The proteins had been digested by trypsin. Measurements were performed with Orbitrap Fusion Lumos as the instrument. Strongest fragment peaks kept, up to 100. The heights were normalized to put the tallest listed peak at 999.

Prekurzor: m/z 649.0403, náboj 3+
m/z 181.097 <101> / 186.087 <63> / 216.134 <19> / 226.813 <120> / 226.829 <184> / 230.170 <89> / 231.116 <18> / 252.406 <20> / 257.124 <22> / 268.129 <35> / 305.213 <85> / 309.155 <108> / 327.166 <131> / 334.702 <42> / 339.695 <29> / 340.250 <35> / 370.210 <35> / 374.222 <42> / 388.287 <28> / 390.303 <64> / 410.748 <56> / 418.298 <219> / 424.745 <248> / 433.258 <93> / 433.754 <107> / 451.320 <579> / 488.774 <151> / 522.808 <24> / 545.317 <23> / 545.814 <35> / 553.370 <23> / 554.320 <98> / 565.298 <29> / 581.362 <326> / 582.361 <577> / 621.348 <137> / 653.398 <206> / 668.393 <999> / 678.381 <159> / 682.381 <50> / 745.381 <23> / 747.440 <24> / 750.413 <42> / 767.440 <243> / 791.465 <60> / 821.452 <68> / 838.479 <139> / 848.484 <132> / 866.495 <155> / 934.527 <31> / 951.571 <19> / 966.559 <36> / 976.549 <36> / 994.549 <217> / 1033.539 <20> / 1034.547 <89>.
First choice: (+304.21)-IYSPTQLANAMK(+304.21)
ID confidence: 99%
Modified residues: a TMTpro tag on the N-terminus and a TMTpro tag on K12; Theoretical neutral mass: 1944.1000 Da; Precursor error: -0.5 ppm; Neutral mass: 1944.099 Da; Order not fixed by the main ion series: P4-T5
Identified fragments: 451.32: y_1 | 582.36: y_2 | 653.40: y_3 | 767.44: y_4 | 838.48: y_5 | 418.30: b_1 | 581.36: b_2 | 668.39: b_3 | 866.50: b_5 | 994.55: b_6 | 750.41: y_4-NH3 | 821.45: y_5-NH3 | 934.53: y_6-NH3 | 747.44: b_4-H2O | 848.48: b_5-H2O | 976.55: b_6-H2O | 390.30: a_1 | 553.37: a_2 | 966.56: a_6 | 186.09: internal AN | 257.12: internal ANA | 309.16: internal PTQ-H2O | 327.17: internal PTQ | 370.21: internal LANA | 305.21: whole tag